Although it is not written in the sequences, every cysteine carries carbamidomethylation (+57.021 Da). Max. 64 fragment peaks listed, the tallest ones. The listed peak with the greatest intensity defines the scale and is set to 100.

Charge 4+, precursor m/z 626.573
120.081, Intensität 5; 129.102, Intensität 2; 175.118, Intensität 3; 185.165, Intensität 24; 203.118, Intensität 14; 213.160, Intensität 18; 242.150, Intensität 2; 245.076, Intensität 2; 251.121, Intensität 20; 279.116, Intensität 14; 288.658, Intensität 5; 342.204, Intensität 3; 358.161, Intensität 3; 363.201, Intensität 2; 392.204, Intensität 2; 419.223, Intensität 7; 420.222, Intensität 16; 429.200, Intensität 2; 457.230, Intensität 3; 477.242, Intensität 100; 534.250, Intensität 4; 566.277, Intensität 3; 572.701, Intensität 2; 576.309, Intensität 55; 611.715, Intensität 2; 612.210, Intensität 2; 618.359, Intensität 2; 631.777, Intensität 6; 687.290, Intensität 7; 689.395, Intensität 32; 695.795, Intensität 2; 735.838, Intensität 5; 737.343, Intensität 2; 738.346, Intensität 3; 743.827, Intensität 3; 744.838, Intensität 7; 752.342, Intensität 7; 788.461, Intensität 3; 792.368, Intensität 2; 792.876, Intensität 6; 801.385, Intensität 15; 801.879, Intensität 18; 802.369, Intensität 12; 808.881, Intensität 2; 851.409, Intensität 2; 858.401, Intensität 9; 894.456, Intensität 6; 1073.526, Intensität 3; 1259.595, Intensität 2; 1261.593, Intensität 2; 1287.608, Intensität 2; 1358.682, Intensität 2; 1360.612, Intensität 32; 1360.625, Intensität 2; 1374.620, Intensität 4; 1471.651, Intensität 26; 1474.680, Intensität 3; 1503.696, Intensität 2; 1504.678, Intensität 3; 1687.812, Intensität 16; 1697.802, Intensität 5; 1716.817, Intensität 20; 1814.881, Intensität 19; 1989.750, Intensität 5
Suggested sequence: VLEDADMNKKDVDEIVLVGGSTR
Posterior probability: 99%
Competing matches: nothing close
PTMs: none
Formula: C105H179N29O39S
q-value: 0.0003
Neutral mass: 2502.263 Da
Residues whose order the peaks leave open: V1-L2, A5-D11, S21-T22
Ion assignments:
- 175.12: y1
- 363.20: y3
- 420.22: y4
- 477.24: y5
- 576.31: y6
- 288.66: y6^2+
- 689.40: y7
- 788.46: y8
- 213.16: b2
- 342.20: b3
- 457.23: b4
- 1259.60: b11
- 1358.68: b12
- 737.34: b13^2+
- 801.88: b14^2+
- 858.40: b15^2+
- 1814.88: b16
- 792.88: b14-18^2+
- 1697.80: b15-18
- 185.17: a2
- 245.08: int. ED
- 358.16: int. LED
- 429.20: int. LEDA

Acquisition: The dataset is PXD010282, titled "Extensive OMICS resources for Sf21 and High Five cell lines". Organisms in this study: Spodoptera frugiperda and Trichoplusia ni. Digestion: trypsin. Fragment peaks have been charge-reduced to 1+ wherever their charge could be determined.